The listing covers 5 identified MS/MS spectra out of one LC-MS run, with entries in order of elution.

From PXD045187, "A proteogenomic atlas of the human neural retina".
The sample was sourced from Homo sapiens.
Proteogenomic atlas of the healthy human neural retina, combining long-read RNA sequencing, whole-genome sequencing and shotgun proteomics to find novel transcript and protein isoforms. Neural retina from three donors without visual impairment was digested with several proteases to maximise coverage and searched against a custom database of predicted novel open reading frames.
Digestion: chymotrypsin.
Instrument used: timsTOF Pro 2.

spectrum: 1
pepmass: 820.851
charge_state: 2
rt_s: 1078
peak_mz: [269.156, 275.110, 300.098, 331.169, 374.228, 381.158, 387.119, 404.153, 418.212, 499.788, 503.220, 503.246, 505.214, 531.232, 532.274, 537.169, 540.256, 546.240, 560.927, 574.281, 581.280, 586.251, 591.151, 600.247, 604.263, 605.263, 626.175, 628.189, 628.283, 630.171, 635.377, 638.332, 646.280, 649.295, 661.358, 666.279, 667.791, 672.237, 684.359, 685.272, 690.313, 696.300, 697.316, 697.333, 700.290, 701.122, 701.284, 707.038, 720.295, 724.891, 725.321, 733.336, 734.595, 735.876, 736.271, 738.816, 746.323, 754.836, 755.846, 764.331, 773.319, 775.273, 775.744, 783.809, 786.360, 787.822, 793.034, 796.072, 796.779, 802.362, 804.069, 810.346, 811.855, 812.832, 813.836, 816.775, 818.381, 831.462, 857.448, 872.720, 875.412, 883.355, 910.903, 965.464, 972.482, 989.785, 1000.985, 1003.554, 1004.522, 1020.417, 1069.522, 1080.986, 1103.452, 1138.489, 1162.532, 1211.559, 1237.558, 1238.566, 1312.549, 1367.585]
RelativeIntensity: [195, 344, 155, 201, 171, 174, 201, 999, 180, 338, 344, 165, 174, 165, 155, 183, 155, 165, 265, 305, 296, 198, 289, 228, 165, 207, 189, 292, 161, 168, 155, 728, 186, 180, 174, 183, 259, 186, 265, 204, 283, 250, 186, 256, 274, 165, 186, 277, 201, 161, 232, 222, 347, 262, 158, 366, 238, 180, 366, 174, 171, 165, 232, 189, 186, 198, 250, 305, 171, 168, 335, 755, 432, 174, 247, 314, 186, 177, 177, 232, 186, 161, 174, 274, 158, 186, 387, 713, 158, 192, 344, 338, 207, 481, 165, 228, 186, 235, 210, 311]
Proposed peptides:
1. NC(+57.02)EVTNLNDYREN, almost certain, 99%
Chemical formula: C65H101N21O27S | Bonds covered: 8 of 12 | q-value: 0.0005 | Measured neutral mass: 1639.687 Da | Cleavage: one end was not made by the enzyme
Identified fragments: 810.35 -> y6, 811.86 -> p-H2O(2+), 581.28 -> y4, 690.31 -> b11(2+), 700.29 -> b6-H2O, 696.30 -> y5, 746.32 -> b12-NH3(2+), 1238.57 -> y10 iso1, 586.25 -> b5-H2O, 701.28 -> b6-NH3, 1237.56 -> y10, 418.21 -> y3, 754.84 -> b12(2+), 604.26 -> b5

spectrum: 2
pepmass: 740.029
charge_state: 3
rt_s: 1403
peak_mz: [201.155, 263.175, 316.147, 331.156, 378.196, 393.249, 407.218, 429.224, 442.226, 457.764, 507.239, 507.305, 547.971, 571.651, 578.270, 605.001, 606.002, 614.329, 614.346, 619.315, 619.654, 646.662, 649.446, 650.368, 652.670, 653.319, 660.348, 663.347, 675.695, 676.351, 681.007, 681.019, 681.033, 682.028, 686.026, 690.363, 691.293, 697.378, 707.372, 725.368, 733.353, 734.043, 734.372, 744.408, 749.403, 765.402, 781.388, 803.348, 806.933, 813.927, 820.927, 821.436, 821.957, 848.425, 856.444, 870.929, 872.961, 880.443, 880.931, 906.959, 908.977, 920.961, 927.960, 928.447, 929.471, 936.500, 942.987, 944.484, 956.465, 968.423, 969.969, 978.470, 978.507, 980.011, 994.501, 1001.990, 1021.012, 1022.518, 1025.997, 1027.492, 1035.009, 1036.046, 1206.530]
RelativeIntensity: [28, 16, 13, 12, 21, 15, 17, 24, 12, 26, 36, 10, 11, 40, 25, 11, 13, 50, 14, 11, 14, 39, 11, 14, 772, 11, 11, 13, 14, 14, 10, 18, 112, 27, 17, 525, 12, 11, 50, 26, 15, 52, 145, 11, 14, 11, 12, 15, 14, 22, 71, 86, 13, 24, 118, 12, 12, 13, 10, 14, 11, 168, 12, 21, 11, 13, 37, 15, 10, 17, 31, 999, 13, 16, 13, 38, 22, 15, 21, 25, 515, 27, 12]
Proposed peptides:
1. TNDKARVEVERDNLAEDIM, almost certain, 99%
Chemical formula: C90H152N28O35S | Bonds covered: 9 of 18 | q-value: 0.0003 | Measured neutral mass: 2217.065 Da | Cleavage: one end was not made by the enzyme
Identified fragments: 978.47 -> b17(2+), 1035.01 -> b18(2+), 920.96 -> b16(2+), 734.37 -> p-NH3(3+), 856.44 -> b15(2+), 821.44 -> b14(2+) iso1, 820.93 -> b14(2+), 734.04 -> p-H2O(3+), 707.37 -> b12(2+), 1001.99 -> y17(2+), 969.97 -> b17-NH3(2+), 578.27 -> y5, 1026.00 -> b18-H2O(2+), 944.48 -> y16(2+), 880.44 -> y15(2+), 880.93 -> y15(2+) iso1

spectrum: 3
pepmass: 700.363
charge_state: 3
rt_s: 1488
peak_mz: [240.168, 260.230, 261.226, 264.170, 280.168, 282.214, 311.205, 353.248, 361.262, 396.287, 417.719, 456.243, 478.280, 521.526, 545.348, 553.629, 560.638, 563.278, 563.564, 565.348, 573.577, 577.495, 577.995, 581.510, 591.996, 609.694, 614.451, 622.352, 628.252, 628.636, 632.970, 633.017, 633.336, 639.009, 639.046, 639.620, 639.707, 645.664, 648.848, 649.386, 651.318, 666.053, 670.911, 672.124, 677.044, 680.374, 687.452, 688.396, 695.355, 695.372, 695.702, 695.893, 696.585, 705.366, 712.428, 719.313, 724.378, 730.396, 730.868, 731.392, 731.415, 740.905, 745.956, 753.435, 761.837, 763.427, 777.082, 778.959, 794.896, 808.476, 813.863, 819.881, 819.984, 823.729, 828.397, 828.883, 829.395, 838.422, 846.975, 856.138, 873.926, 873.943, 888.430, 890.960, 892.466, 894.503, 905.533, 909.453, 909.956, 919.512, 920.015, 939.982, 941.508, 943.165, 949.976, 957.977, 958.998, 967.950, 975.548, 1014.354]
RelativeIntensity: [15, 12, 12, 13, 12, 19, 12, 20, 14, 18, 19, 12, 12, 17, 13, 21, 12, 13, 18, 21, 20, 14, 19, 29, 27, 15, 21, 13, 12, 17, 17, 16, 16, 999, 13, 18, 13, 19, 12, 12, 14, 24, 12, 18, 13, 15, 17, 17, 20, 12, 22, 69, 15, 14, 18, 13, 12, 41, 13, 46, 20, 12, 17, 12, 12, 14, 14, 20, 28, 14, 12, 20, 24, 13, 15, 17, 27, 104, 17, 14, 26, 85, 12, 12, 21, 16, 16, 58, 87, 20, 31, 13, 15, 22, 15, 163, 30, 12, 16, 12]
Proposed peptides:
1. ALPAASEPVIRSSAENMDLK, highly likely, 90%
Chemical formula: C89H151N25O31S | Bonds covered: 6 of 19 | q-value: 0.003 | Measured neutral mass: 2098.067 Da | Cleavage: one end was not made by the enzyme
Identified fragments: 957.98 -> y18(2+), 838.42 -> y15(2+), 909.96 -> y17(2+) iso1, 873.94 -> y16(2+), 909.45 -> y17(2+), 731.39 -> b15-H2O(2+), 730.40 -> y13(2+), 794.90 -> y14(2+), 829.40 -> y15-H2O(2+), 264.17 -> b3-H2O

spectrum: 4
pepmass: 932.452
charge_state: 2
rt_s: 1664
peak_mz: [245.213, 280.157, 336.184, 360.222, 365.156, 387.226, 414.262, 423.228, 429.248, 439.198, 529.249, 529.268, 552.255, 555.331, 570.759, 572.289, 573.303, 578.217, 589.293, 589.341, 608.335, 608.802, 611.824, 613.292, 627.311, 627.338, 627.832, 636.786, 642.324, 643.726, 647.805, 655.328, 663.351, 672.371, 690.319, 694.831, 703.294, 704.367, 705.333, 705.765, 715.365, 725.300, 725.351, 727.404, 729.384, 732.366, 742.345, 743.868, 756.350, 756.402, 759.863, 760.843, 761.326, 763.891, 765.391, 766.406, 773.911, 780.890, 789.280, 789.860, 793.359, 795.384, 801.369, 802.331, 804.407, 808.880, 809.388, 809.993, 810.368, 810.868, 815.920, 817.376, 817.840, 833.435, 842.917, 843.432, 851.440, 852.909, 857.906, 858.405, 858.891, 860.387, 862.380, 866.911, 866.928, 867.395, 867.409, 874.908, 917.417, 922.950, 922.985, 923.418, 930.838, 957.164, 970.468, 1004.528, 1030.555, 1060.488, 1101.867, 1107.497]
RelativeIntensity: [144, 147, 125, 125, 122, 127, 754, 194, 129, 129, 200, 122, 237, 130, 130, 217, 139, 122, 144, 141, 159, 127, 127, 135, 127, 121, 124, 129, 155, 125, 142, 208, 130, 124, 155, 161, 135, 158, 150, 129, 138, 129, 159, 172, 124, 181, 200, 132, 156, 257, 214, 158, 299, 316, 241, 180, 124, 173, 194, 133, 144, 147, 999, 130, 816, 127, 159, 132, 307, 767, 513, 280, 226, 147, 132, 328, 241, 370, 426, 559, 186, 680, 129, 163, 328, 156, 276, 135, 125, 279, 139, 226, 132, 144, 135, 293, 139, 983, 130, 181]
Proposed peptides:
1. MVDKDGDVTVTNDGATIL, almost certain, 99%
Chemical formula: C77H130N20O31S | Bonds covered: 9 of 17 | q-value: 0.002 | Measured neutral mass: 1862.889 Da | Cleavage: one end was not made by the enzyme
Identified fragments: 801.37 -> b16-H2O(2+), 1060.49 -> b10, 804.41 -> y8, 860.39 -> b8, 858.41 -> b17-NH3(2+), 857.91 -> b17-H2O(2+), 866.93 -> y17(2+), 810.37 -> b16(2+), 761.33 -> b7, 1004.53 -> y10, 817.38 -> y16(2+), 867.41 -> b17(2+) iso1, 923.42 -> p-H2O(2+), 572.29 -> b11-H2O(2+), 759.86 -> b15(2+), 866.91 -> b17(2+), 809.39 -> y16-NH3(2+) iso1, 589.34 -> y6, 808.88 -> y16-NH3(2+)

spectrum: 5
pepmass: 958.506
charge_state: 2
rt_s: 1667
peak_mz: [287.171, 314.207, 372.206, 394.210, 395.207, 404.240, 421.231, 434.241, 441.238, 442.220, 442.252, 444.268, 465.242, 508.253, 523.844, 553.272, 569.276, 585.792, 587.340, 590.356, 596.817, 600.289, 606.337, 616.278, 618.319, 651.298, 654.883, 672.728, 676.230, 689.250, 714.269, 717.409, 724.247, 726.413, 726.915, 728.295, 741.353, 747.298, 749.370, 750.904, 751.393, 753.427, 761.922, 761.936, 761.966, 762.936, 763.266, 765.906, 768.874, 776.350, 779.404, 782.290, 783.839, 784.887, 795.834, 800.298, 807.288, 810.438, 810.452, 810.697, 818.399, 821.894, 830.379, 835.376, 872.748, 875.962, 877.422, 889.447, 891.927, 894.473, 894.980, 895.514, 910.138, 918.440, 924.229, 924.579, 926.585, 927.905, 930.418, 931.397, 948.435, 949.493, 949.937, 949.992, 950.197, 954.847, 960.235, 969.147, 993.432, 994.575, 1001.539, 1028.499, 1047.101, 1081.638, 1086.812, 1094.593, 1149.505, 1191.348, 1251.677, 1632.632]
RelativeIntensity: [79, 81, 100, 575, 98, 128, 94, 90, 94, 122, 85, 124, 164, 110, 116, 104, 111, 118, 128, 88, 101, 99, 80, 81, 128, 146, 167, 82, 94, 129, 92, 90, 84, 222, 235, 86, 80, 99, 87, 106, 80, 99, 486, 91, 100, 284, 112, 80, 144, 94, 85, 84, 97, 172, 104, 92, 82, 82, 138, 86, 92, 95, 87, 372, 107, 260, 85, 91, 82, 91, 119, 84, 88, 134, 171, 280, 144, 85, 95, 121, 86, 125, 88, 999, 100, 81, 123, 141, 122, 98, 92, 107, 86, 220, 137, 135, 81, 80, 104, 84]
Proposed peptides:
1. QGGAKRVIISAPSADAPMF, almost certain, 99%
Chemical formula: C84H138N24O25S | Bonds covered: 9 of 18 | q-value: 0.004 | Measured neutral mass: 1914.997 Da
Identified fragments: 949.99 -> p-NH3(2+), 761.92 -> b16(2+), 835.38 -> y8, 875.96 -> b18(2+), 726.92 -> b15(2+) iso1, 726.41 -> b15(2+), 1081.64 -> b11, 651.30 -> y6, 810.45 -> b17(2+), 949.49 -> p-H2O(2+), 993.43 -> y10, 894.98 -> y18(2+) iso1, 753.43 -> b16-NH3(2+), 894.47 -> y18(2+), 717.41 -> b15-H2O(2+), 442.25 -> b5, 314.21 -> internal-IIS